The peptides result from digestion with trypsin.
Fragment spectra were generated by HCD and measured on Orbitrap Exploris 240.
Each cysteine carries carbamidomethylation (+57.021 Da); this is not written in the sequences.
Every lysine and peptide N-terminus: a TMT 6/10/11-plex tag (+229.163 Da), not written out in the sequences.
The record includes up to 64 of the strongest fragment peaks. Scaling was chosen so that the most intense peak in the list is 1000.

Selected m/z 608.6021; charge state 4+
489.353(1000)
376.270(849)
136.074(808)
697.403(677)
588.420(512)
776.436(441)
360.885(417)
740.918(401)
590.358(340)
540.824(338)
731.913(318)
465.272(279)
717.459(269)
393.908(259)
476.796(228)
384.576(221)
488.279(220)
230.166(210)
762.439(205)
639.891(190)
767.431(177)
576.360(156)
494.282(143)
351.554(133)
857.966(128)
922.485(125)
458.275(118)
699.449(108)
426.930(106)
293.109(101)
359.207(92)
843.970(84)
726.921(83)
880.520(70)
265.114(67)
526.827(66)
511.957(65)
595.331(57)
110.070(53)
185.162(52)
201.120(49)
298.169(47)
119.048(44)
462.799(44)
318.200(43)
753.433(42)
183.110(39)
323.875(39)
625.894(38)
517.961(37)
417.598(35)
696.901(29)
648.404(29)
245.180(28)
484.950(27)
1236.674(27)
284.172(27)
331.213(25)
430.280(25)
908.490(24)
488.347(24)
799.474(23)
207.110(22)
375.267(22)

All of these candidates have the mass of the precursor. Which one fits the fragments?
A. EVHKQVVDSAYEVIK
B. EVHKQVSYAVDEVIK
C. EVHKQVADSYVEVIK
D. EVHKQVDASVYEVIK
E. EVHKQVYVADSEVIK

The answer is A. Match counts for b and y ions: 26 for A, 17 for B, 21 for C, 22 for D and 17 for E.

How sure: 99%
Annotated peaks:
* 110.070 = H immonium
* 136.074 = Y immonium
* 230.166 = intact tag
* 245.180 = y2++
* 265.114 = internal YE-CO
* 293.109 = internal YE
* 298.169 = b3++
* 318.200 = b4+++
* 331.213 = a1
* 359.207 = b1
* 360.885 = b5+++
* 376.270 = y1
* 393.908 = b6+++
* 426.930 = b7+++
* 430.280 = a2
* 458.275 = b2
* 465.272 = b8+++
* 476.796 = b4++
* 489.353 = y2
* 494.282 = b9+++
* 517.961 = b10+++
* 540.824 = b5++
* 588.420 = y3
* 590.358 = b6++
* 595.331 = b3
* 639.891 = b7++
* 697.403 = b8++
* 699.449 = y4-H2O
* 717.459 = y4
* 731.913 = b9-H2O++
* 740.918 = b9++
* 767.431 = b10-H2O++
* 776.436 = b10++
* 857.966 = b11++
* 880.520 = y5
* 922.485 = b12++